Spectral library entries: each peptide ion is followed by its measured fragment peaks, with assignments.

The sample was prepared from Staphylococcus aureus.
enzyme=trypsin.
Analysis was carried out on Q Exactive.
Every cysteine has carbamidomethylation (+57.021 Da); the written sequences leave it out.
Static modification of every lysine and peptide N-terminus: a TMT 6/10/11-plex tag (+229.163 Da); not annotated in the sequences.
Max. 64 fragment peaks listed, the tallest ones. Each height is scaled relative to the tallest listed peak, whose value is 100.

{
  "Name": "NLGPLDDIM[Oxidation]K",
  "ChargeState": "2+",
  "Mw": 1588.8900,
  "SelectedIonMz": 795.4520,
  "masses": [110.071,173.150,175.157,186.153,188.159,230.170,247.196,273.212,292.194,301.243,316.218,344.213,376.275,429.302,457.297,459.312,514.318,523.310,523.344,572.396,587.323,636.390,687.423,688.371,696.459,724.455,735.421,751.422,754.447,762.952,787.940,802.450,839.481,902.502,926.513,937.479,954.508,1012.587,1039.597,1067.592,1069.607,1076.589,1133.605,1150.630,1168.639,1182.691,1211.644,1246.691,1296.736,1350.750,1353.760,1367.773,1431.769,1508.871,1525.896,1571.883],
  "heights": [2.4,1.6,1.2,1.0,1.4,24.4,1.5,3.1,1.1,2.9,3.8,20.3,8.3,8.4,12.6,7.6,11.5,1.3,1.1,10.3,2.5,2.4,9.8,1.3,1.9,2.9,1.8,2.6,2.9,1.1,3.0,3.7,11.4,2.1,1.6,1.2,13.9,8.3,6.7,3.6,12.8,2.4,2.4,1.9,1.2,5.4,1.4,1.1,3.3,1.5,1.3,5.7,1.1,8.3,100.0,1.7],
  "ion": ["","","","","","whole tag","","","","","a1","b1","y1","a2","b2","y2-CH4SO","b3","y2","","y3-CH4SO","","y3","y4-CH4SO","","a5","b5","","y4","","","","y5-CH4SO","b6","","a7","b7-NH3","b7","y7-CH4SO","a8","b8","y8-CH4SO","y7","y8","b9-CH4SO","","y9-CH4SO","","y9","","","","","","","",""]
}
Reliability: almost certain